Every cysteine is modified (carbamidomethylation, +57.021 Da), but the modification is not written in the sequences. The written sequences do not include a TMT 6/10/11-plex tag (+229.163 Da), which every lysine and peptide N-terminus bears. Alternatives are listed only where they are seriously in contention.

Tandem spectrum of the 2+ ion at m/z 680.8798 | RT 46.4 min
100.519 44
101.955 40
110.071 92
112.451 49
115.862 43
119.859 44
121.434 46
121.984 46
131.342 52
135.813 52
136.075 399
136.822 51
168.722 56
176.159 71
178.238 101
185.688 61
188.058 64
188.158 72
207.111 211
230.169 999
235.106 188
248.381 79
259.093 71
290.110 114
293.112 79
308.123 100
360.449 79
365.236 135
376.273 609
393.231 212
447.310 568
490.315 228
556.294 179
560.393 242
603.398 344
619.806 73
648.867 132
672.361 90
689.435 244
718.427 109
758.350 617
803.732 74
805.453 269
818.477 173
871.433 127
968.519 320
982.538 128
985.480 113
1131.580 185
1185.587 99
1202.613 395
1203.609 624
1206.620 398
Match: YYSDINK, firm, 99%
Modified residues: only the fixed ones
Theoretical neutral mass: 1359.7440 Da
Precursor error: +0.8 ppm
From protein: Complex 1 LYR protein domain-containing protein (ETFRF1, A0ABI7XVA7)
Residues whose order the peaks leave open: none
Peak identities:
100.519 44 ?
101.955 40 ?
110.071 92 ?
112.451 49 ?
115.862 43 ?
119.859 44 ?
121.434 46 ?
121.984 46 ?
131.342 52 ?
135.813 52 ?
136.075 399 Imm-Y
136.822 51 ?
168.722 56 ?
176.159 71 ?
178.238 101 ?
185.688 61 ?
188.058 64 ?
188.158 72 ?
207.111 211 ?
230.169 999 tag ion
235.106 188 ?
248.381 79 ?
259.093 71 ?
290.110 114 ?
293.112 79 ?
308.123 100 ?
360.449 79 ?
365.236 135 a1
376.273 609 y1
393.231 212 b1
447.310 568 ?
490.315 228 y2
556.294 179 b2
560.393 242 ?
603.398 344 y3
619.806 73 ?
648.867 132 ?
672.361 90 parent-NH3^2
689.435 244 ?
718.427 109 y4
758.350 617 b4
803.732 74 ?
805.453 269 y5
818.477 173 ?
871.433 127 b5
968.519 320 y6
982.538 128 ?
985.480 113 b6
1131.580 185 ?
1185.587 99 ?
1202.613 395 ?
1203.609 624 ?
1206.620 398 ?

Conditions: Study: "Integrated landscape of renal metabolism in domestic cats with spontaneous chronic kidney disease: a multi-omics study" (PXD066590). The biological material was derived from Felis catus. Sample conditions: material: kidney cortex. The sample was digested using trypsin. Instrument: Orbitrap Fusion Lumos.